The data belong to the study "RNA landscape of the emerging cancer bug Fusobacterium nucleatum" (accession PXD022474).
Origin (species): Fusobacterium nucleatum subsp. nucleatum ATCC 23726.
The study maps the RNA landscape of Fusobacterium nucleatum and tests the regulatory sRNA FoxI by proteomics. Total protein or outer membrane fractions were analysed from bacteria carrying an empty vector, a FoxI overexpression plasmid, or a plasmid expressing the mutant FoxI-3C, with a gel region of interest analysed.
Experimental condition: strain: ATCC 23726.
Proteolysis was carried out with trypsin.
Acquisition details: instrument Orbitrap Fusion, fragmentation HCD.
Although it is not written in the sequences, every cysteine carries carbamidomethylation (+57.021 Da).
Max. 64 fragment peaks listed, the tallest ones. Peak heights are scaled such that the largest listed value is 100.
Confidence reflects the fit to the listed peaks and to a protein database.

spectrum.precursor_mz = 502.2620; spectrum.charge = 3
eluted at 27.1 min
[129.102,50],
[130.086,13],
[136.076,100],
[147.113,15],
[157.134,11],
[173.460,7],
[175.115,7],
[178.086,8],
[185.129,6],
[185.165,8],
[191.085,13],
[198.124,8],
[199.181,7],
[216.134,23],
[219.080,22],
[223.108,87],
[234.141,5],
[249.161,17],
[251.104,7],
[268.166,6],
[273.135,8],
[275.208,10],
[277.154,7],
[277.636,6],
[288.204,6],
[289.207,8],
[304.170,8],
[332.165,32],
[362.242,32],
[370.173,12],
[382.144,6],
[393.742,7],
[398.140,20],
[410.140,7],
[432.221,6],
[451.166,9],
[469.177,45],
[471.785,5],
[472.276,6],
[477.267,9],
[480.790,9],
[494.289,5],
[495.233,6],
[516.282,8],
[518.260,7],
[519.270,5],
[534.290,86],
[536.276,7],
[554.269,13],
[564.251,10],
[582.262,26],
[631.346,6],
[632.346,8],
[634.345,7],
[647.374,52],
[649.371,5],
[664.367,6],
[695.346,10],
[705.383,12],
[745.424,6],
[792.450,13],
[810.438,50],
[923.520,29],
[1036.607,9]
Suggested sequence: SYM[+15.9949]AIIYLGDSKK
Match probability: 99%
Next best: none
Formula: C68H109N15O21S
Calculated mass: 1503.7643 Da
Precursor neutral mass: 1503.764 Da
Residues the ladder does not order: S1-Y2
What each peak is:
147.113 y1
275.208 y2
362.242 y3
477.267 y4
534.290 y5
647.374 y6
810.438 y7
923.520 y8
1036.607 y9
251.104 b2
398.140 b3
469.177 b4
582.262 b5
695.346 b6
129.102 y1-H2O
130.086 y1-NH3
516.282 y5-H2O
451.166 b4-H2O
518.260 b5-CH4SO
564.251 b5-H2O
631.346 b6-CH4SO
223.108 a2
554.269 a5
157.134 int(AI-CO)
185.129 int(AI)
191.085 int(M[+15.9949]A-CO)
198.124 int(SK-H2O)
216.134 int(SK)
219.080 int(M[+15.9949]A)
249.161 int(IY-CO)
277.154 int(IY)
332.165 int(M[+15.9949]AI)
382.144 int(YM[+15.9949]A)
136.076 Y immonium